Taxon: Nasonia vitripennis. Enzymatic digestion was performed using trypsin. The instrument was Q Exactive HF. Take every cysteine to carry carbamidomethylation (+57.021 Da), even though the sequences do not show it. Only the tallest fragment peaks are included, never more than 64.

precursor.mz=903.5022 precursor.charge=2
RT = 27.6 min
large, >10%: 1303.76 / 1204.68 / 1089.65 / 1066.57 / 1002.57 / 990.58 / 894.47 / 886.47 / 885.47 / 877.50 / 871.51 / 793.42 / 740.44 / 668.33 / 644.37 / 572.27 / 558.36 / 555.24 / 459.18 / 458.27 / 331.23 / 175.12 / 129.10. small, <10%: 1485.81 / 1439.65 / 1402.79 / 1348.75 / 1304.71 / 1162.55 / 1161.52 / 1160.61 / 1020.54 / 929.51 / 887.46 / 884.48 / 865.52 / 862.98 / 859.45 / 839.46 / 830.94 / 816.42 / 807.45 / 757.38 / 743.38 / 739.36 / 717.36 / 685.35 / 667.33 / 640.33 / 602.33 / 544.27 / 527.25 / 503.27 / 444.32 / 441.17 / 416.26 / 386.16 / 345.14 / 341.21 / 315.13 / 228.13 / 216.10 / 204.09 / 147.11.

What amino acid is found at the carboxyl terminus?
Arginine (R).

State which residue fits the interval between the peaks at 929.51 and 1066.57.
The spacing comes out at 137.06. That corresponds to histidine (H), residue mass 137.06.

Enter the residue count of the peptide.
The peptide has 16 residues.

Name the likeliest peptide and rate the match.
- KQM[Oxidation]VVDVLHPGKPSVR, firm, 99%

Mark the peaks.
871.51 [parent-CH4SO++]; 740.44 [y_7]; 877.50 [y_8]; 1066.57 [b_9]; 1089.65 [y_10]; 458.27 [y_4]; 1204.68 [y_11]; 990.58 [y_9]; 1002.57 [b_9-CH4SO]; 1303.76 [y_12]; 175.12 [y_1]; 839.46 [y_15++]; 807.45 [b_15-H2O++]; 717.36 [b_6]; 830.94 [y_15-NH3++]; 929.51 [b_8]; 602.33 [b_5]; 503.27 [b_4]; 1402.79 [y_13]; 816.42 [b_7]; 1348.75 [b_12]